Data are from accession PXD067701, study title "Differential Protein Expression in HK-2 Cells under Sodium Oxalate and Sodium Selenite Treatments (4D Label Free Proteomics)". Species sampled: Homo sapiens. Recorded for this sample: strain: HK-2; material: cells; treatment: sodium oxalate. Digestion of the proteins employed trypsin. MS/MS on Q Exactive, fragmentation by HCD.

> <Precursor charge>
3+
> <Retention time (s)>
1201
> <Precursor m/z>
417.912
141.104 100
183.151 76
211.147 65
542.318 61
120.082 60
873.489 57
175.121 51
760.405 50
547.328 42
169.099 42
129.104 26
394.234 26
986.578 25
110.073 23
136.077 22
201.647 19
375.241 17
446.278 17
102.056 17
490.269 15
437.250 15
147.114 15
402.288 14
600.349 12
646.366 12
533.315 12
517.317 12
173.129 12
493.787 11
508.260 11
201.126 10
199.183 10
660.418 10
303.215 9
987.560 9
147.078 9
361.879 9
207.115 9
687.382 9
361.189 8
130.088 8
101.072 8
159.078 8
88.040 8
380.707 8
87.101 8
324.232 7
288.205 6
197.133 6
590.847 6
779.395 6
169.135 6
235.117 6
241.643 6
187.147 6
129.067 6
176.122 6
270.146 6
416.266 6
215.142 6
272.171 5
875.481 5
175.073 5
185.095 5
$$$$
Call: APPLINEDVKR
Reliability: 99%
Monoisotopic mass: 1250.6983 Da | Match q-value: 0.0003 | Species: Homo sapiens | Precursor neutral mass: 1250.714 Da | Residues the ladder does not order: none
Peak annotations: a2 141.104, internal-PL-CO 183.151, internal-PL 211.147, y9++ 542.318, y7 873.489, y1 175.121, y6 760.405, b2 169.099, y10+++ 394.234, y8 986.578, y3++ 201.647, immonium E 102.056, y7++ 437.250, y3 402.288, y5 646.366, y9-H2O++ 533.315, y4 517.317, y8++ 493.787, y2 303.215, y9+++ 361.879, immonium D 88.040, y6++ 380.707, internal-PLI 324.232, y10++ 590.847, y1 isotope 176.122